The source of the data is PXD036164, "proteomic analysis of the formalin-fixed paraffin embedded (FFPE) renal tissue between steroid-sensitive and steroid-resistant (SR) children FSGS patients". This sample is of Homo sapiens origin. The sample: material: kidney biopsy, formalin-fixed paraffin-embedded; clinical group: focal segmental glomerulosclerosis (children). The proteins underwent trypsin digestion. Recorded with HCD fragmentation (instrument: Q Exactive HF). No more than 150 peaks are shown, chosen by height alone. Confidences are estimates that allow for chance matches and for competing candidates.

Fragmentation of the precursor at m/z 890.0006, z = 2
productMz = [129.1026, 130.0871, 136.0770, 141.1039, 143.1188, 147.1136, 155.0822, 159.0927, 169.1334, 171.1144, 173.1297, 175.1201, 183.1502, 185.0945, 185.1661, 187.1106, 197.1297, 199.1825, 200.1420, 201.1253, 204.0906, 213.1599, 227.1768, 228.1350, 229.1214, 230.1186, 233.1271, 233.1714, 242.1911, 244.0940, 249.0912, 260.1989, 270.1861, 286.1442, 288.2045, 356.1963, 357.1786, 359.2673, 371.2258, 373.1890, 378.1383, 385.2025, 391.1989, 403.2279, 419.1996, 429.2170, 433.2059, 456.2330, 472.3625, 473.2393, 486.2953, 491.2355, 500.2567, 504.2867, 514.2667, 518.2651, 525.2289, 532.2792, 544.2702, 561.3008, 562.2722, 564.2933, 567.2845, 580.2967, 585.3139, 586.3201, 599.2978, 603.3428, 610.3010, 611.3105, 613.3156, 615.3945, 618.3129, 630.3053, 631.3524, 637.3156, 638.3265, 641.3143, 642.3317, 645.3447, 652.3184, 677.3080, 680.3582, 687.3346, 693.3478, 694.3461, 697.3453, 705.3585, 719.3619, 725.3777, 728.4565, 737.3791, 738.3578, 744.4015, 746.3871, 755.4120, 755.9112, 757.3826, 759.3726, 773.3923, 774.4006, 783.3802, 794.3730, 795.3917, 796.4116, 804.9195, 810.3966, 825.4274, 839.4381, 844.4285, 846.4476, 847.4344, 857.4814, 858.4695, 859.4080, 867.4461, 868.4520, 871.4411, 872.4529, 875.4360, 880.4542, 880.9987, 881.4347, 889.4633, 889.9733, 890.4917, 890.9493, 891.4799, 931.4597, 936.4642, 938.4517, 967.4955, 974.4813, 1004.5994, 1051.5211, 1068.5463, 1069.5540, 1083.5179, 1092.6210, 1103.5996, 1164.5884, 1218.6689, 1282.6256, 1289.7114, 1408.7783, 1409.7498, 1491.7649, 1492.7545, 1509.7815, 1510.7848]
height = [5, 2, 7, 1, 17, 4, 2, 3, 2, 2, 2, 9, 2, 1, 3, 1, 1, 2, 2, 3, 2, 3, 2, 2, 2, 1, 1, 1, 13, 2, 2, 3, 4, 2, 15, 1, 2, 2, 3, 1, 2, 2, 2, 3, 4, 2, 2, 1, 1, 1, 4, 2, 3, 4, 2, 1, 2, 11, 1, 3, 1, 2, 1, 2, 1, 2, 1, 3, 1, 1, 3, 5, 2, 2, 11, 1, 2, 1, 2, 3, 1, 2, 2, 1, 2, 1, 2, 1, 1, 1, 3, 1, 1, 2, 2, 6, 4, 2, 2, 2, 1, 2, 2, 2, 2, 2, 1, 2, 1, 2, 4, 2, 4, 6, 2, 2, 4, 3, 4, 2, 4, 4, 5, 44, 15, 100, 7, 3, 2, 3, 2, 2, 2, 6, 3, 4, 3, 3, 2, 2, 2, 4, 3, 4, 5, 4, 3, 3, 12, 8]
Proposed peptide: (cam)-IVTGGSDNHLILVDLR [very weak]
Neutral mass: 1777.987 Da
Annotated peaks: 143.1188 = a1 | 171.1144 = b1 | 175.1201 = y1 | 242.1911 = a2 | 270.1861 = b2 | 288.2045 = y2 | 371.2258 = b3 | 403.2279 = y3 | 615.3945 = y5 | 680.3582 = b13-NH3^2 | 687.3346 = b7 | 728.4565 = y6 | 737.3791 = b14-H2O^2 | 746.3871 = b14^2 | 755.4120 = y14^2 | 755.9112 = y14^2+i | 796.4116 = y15-NH3^2 | 880.9987 = precursor-H2O^2 | 1051.5211 = b10 | 1164.5884 = b11 | 1408.7783 = y13 | 1491.7649 = b14 | 1509.7815 = y14 | 1510.7848 = y14+i